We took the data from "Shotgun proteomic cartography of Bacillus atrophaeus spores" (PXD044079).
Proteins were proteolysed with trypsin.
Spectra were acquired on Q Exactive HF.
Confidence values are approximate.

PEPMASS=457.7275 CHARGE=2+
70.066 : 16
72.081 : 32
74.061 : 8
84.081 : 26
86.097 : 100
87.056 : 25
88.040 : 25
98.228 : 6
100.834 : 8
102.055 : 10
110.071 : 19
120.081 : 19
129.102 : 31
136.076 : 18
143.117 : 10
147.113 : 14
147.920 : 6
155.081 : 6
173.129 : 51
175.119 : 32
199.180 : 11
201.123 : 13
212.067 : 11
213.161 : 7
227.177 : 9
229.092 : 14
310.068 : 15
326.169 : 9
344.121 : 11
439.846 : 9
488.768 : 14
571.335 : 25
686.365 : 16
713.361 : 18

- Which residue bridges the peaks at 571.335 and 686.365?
  For a gap of 115.030, the match is aspartate (D), with residue mass 115.027.

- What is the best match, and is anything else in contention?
  NNDLPWR
Chance of being right: 90%

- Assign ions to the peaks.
    175.119 y1
  571.335 y4
  686.365 y5
  229.092 b2
  344.121 b3
  212.067 b2-NH3
  87.056 a1
  326.169 internal-DLP
  70.066 imm(P)
  86.097 imm(L/I)
  88.040 imm(D)

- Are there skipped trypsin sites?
  No missed cleavages.

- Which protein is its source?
  Dihydrofolate reductase (BATR1942_08755, A0ABN3ZBY4), residues 17 to 23.

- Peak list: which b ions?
  b2 and b3.